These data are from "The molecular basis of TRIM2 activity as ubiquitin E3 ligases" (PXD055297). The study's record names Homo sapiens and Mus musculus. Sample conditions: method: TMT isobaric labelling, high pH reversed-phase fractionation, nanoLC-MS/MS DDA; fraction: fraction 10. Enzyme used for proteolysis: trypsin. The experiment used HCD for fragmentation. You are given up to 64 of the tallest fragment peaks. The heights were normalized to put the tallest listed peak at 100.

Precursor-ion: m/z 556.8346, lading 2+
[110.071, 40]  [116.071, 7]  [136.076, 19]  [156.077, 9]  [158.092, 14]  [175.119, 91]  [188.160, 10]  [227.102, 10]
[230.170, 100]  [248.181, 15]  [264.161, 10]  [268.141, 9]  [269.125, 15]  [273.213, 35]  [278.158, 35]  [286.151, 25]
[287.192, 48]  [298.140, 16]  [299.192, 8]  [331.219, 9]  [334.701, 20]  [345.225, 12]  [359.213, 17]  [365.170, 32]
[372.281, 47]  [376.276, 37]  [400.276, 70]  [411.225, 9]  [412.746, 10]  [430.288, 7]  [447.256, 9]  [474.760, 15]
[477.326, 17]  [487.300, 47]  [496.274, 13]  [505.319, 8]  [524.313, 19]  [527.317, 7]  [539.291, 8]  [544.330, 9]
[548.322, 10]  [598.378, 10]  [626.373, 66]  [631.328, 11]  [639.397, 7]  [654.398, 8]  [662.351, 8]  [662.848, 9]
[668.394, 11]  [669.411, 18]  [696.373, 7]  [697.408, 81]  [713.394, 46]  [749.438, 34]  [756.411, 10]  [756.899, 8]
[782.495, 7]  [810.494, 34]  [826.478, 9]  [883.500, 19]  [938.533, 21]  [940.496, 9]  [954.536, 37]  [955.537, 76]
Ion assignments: 175.12: y(1)+ +R | 487.30: y(4)+ +ALQ | 713.39: y(6)+ +PE | 826.48: y(7)+ +L | 287.19: b(1)+ +(tmt)-G | 400.28: b(2)+ +L | 626.37: b(4)+ +PE | 697.41: b(5)+ +A | 810.49: b(6)+ +L | 158.09: y(1)-NH3+ | 286.15: y(2)-NH3+ | 696.37: y(6)-NH3+ | 372.28: a(2)+ | 598.38: a(4)+ | 669.41: a(5)+ | 782.50: a(6)+ | 548.32: p-NH3++ | 227.10: internal PE | 298.14: internal PEA | 411.23: internal LPEA | 230.17: tag ion
Best hit: (tmt)-GLPEALQR
Match confidence: very strong
Chemical formula: C46[13C]4H86N13[15N]O14 | Error: -0.5 ppm | Bond coverage: 6 of 7 | Observed mass: 1111.655 Da | Residues the ladder does not order: P3-E4